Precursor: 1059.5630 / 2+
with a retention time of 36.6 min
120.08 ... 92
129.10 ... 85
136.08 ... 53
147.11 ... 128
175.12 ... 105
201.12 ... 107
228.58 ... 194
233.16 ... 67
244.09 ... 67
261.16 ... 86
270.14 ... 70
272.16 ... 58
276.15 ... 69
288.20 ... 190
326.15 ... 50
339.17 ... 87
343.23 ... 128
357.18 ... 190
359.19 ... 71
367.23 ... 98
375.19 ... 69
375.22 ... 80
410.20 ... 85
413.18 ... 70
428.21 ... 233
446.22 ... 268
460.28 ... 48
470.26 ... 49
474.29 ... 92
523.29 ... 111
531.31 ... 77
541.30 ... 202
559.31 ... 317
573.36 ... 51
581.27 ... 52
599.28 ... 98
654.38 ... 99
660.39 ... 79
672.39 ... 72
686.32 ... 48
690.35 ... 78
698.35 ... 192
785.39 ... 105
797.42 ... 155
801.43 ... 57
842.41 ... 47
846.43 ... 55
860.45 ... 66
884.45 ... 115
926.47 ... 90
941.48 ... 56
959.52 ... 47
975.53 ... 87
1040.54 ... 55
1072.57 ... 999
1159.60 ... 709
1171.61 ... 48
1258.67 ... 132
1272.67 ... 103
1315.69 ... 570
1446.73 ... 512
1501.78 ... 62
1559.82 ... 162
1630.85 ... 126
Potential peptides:
- ISSSLAIMGVSPPMSSVVVEK (confidence 0.99)
Chemical formula: C92H160N22O30S2
Precursor mass error: +0.1 ppm
Bond coverage: 16 of 20
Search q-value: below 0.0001
Protein's organism: Homo sapiens
Observed mass: 2117.111 Da
Order not shown by the fragments: I1-S2, P13-S15
Assignments: 147.11: y1 +K, 276.15: y2 +E, 375.22: y3 +V, 474.29: y4 +V, 573.36: y5 +V, 660.39: y6 +S, 975.53: y9 +PMS, 1072.57: y10 +P, 1159.60: y11 +S, 1258.67: y12 +V, 1315.69: y13 +G, 1446.73: y14 +M, 1559.82: y15 +I, 1630.85: y16 +A, 201.12: b2 +IS, 375.19: b4 +SS, 559.31: b6 +LA, 672.39: b7 +I, 860.45: b9 +MG, 959.52: b10 +V, 129.10: y1-H2O, 270.14: b3-H2O, 357.18: b4-H2O, 470.26: b5-H2O, 541.30: b6-H2O, 654.38: b7-H2O, 531.31: a6, 272.16: int(SLA), 326.15: int(PPM), 359.19: int(SSLA), 413.18: int(SPPM), 599.28: int(PPMSSV)

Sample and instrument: The sample under study is from Homo sapiens. Protein digestion was performed with trypsin. Run on Orbitrap Exploris 480, fragmented with HCD.